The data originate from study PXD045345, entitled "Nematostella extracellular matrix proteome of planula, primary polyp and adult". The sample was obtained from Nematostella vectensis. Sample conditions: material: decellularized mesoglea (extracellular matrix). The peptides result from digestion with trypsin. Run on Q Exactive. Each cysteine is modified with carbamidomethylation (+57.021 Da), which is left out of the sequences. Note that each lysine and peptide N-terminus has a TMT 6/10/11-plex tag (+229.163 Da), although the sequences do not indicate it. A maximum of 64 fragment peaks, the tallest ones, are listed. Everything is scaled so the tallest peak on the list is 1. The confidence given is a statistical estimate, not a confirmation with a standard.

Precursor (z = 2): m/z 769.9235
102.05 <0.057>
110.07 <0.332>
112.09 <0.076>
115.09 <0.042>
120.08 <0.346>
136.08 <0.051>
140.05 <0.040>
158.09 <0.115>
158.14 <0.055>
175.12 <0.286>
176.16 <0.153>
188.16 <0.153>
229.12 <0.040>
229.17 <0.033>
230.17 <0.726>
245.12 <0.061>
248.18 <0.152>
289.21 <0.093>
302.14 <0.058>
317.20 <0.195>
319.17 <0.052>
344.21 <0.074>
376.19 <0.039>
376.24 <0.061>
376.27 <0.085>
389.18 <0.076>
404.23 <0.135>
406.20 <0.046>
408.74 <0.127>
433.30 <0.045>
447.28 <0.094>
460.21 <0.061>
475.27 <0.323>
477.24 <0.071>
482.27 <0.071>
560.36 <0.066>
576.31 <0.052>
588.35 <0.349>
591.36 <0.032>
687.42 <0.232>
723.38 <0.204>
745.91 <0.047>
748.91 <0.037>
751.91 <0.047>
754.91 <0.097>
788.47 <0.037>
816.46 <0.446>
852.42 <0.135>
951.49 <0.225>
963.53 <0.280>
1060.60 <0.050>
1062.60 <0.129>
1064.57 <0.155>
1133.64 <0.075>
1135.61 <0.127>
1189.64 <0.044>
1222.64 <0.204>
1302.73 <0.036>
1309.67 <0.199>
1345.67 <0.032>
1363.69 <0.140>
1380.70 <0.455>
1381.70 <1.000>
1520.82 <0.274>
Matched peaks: y1 (175.12), y3 (319.17), y4 (406.20), y5 (477.24), y6 (576.31), y7 (723.38), y8 (852.42), y9 (951.49), y10 (1064.57), y11 (1135.61), y12 (1222.64), b1 (317.20), b2 (404.23), b3 (475.27), b4 (588.35), b5 (687.42), b6 (816.46), b7 (963.53), b8 (1062.60), b9 (1133.64), y1-NH3 (158.09), y2-NH3 (245.12), y3-NH3 (302.14), y4-NH3 (389.18), y5-NH3 (460.21), a1 (289.21), a2 (376.24), a3 (447.28), a4 (560.36), a6 (788.47), int VE (229.12), int VEF (376.19), E immonium (102.05), R-NH3 immonium (112.09), F immonium (120.08), cleaved tag (230.17)
Assignment: SSAIVEFVASGSR
How sure: near certain, 99%
PTMs: only the fixed ones
Calculated mass: 1537.8303 Da
Precursor mass error: +1.4 ppm
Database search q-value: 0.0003
Protein's organism: Nematostella vectensis
Observed mass: 1537.832 Da
Order taken from the database: G11-S12